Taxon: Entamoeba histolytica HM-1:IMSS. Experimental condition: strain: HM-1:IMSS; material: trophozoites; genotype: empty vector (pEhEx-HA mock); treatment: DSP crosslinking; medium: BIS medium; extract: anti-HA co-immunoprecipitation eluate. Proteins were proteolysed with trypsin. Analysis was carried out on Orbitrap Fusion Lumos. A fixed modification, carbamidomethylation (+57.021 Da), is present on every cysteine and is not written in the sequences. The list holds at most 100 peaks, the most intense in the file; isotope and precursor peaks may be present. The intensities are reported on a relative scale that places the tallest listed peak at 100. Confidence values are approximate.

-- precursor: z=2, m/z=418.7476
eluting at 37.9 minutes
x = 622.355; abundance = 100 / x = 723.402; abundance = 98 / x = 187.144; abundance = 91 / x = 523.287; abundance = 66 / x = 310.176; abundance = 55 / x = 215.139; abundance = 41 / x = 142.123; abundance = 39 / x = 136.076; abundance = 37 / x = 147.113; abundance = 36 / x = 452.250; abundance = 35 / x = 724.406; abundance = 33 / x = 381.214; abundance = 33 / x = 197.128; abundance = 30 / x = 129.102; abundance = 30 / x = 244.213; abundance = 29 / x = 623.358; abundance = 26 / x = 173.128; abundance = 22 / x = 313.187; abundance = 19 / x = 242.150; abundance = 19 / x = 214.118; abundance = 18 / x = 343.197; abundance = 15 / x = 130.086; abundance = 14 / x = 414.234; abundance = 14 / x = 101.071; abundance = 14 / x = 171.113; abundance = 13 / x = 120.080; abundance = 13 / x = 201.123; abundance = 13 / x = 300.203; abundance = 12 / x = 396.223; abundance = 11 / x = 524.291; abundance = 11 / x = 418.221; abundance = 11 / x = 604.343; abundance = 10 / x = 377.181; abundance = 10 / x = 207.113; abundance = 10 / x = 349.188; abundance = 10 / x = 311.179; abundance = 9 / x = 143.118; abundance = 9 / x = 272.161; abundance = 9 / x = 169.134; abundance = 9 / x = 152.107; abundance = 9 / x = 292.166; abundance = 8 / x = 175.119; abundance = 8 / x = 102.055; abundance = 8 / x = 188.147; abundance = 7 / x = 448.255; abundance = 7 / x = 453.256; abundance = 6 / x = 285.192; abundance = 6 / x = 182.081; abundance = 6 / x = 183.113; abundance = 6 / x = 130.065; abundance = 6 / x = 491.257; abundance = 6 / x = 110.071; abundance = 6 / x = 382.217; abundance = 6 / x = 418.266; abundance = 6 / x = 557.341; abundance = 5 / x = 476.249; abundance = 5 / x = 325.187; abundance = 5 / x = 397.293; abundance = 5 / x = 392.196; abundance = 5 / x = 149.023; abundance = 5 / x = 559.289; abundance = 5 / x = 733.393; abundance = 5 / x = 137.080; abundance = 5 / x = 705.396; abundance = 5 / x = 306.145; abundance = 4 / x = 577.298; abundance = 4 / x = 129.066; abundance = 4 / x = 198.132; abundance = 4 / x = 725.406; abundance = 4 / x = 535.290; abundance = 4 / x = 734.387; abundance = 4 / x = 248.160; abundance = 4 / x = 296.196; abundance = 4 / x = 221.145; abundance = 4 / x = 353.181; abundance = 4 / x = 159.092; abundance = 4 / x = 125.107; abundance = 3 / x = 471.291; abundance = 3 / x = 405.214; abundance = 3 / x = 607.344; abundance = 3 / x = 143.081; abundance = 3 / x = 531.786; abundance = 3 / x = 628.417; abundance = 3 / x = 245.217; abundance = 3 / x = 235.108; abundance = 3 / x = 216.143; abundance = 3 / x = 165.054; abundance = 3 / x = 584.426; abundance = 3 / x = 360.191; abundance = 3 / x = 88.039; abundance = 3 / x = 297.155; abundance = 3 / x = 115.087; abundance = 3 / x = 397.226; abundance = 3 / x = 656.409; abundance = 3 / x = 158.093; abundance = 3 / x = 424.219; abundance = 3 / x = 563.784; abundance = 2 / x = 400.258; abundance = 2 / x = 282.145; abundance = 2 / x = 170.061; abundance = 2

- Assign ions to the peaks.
  147.113 y1 +K; 310.176 y2 +Y; 381.214 y3 +A; 452.250 y4 +A; 523.287 y5 +A; 622.355 y6 +V; 723.402 y7 +T; 215.139 b2 +IT; 129.102 y1-H2O; 130.086 y1-NH3; 292.166 y2-H2O; 705.396 y7-H2O; 197.128 b2-H2O; 296.196 b3-H2O; 187.144 a2; 115.087 int AA-CO; 143.081 int AA; 143.118 int VA-CO; 171.113 int VA; 173.128 int TV-CO; 183.113 int TV-H2O; 201.123 int TV; 207.113 int AY-CO; 214.118 int AAA; 235.108 int AY; 242.150 int VAA; 272.161 int TVA; 306.145 int AAY; 313.187 int VAAA; 343.197 int TVAA; 377.181 int AAAY; 136.076 Y immonium; 137.080 Y immonium isotope; 188.147 a2 isotope; 198.132 b2-H2O isotope; 216.143 b2 isotope; 311.179 y2 isotope; 382.217 y3 isotope; 453.256 y4 isotope; 524.291 y5 isotope; 623.358 y6 isotope; 724.406 y7 isotope; 725.406 y7 2nd isotope

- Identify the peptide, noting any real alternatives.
  ITVAAAYK
Conf.: 0.99

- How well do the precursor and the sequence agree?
  The error is +0.3 ppm relative to the theoretical m/z of 418.7475.

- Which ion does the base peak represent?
  The signal at m/z 622.355 corresponds to y6, namely the last 6 residues (VAAAYK), charge 1+.